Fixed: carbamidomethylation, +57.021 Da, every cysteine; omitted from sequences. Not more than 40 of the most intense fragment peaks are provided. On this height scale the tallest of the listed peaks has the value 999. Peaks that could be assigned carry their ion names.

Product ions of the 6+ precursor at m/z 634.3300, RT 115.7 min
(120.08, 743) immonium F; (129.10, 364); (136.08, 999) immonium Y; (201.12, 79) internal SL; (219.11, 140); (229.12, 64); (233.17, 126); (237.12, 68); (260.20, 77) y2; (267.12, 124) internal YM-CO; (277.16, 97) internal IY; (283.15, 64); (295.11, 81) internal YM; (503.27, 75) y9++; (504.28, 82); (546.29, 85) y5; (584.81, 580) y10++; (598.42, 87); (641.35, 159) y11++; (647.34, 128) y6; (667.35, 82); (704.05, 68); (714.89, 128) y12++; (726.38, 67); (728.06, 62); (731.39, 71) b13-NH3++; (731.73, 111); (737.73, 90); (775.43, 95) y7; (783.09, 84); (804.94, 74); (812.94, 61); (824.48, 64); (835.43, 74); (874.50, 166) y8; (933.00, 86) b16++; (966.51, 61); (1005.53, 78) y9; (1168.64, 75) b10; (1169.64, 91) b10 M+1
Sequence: DAIQKHFKSLPVNEKEIMTYFIYMVKTN[Deamidated]GNKL
Match probability: 70%
Lower-ranked matches: DAIQKHFKSLPVNEKEIMTYFIYMVKTNGN[Deamidated]KL, 20%
Observed mass: 3799.936 Da

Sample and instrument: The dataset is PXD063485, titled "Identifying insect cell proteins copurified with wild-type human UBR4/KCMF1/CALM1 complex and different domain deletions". The biological material was derived from Trichoplusia ni. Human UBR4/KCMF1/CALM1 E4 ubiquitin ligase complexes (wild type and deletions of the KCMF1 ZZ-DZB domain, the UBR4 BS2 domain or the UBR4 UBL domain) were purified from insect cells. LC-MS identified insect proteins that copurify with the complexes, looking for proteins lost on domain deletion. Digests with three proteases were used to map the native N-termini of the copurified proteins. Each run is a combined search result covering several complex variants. Sample conditions: strain: High Five cells; material: purified recombinant human UBR4/KCMF1/CALM1 complex with copurified insect proteins; extract: HisTrap affinity and size-exclusion purification. The digestion used Asp-N. MS/MS on Orbitrap Exploris 480, fragmentation by HCD.